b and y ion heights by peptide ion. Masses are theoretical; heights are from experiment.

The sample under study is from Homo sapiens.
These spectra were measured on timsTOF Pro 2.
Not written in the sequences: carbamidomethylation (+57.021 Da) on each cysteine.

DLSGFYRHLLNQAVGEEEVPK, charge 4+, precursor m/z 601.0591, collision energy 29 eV
```text
244.166:16% "y2"
443.729:38% "y8^2"
472.277:28% "y4"
488.735:31% "b8^2"
545.277:47% "b9^2"
600.299:36% "y11^2"
601.319:53% "y5"
601.819:35% "b10^2"
658.841:35% "b11^2"
713.383:25% "y13^2"
722.870:100% "b12^2"
730.362:15% "y6"
758.389:68% "b13^2"
787.383:30% "y7"
807.923:26% "b14^2"
839.405:20% "b7"
886.452:55% "y8"
900.955:51% "b16^2"
957.489:18% "y9"
965.476:17% "b17^2"
976.464:25% "b8"
1089.548:26% "b9"
1143.598:12% "y20^2"
```

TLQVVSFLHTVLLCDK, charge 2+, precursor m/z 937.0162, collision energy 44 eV
```text
343.198:95% "b3"
422.170:97% "y3"
442.266:92% "b4"
541.334:100% "b5"
628.366:43% "b6"
648.339:85% "y5"
888.519:66% "b8"
985.514:69% "y8"
1098.598:28% "y9"
1332.698:48% "y11"
1431.766:25% "y12"
```

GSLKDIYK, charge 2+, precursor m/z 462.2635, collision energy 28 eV
```text
310.176:54% "y2"
423.260:51% "y3"
501.267:55% "b5"
538.287:68% "y4"
614.351:73% "b6"
666.382:100% "y5"
777.414:34% "b7"
779.466:50% "y6"
```

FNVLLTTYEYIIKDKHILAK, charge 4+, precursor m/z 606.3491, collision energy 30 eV
```text
262.119:100% "b2"
361.187:32% "b3"
444.318:46% "y4"
474.271:27% "b4"
533.343:41% "y9^2"
581.377:59% "y5"
589.885:55% "y10^2"
671.416:57% "y11^2"
688.403:40% "b6"
735.938:32% "y12^2"
789.451:39% "b7"
817.469:47% "y13^2"
824.499:43% "y7"
867.993:60% "y14^2"
918.517:44% "y15^2"
952.514:47% "b8"
952.594:32% "y8"
975.059:79% "y16^2"
1031.601:47% "y17^2"
1341.825:42% "y11"
```

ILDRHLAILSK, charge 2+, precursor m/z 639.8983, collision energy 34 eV
```text
234.145:100% "y2"
347.229:78% "y3"
460.313:31% "y4"
498.303:66% "b4"
531.350:42% "y5"
635.362:77% "b5"
748.446:33% "b6"
819.484:68% "b7"
932.568:60% "b8"
1045.652:64% "b9"
1052.621:26% "y9"
1132.684:59% "b10"
1165.705:35% "y10"
```

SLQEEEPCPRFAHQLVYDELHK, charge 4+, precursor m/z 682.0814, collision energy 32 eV
```text
284.172:73% "y2"
329.182:90% "b3"
397.256:84% "y3"
526.298:61% "y4"
641.325:37% "y5"
641.333:100% "y10^2"
687.311:24% "b11^2"
750.386:46% "y12^2"
791.359:73% "b13^2"
804.389:75% "y6"
903.457:87% "y7"
956.978:87% "y15^2"
1005.504:56% "y16^2"
1016.541:89% "y8"
1070.026:96% "y17^2"
1100.510:67% "b18^2"
```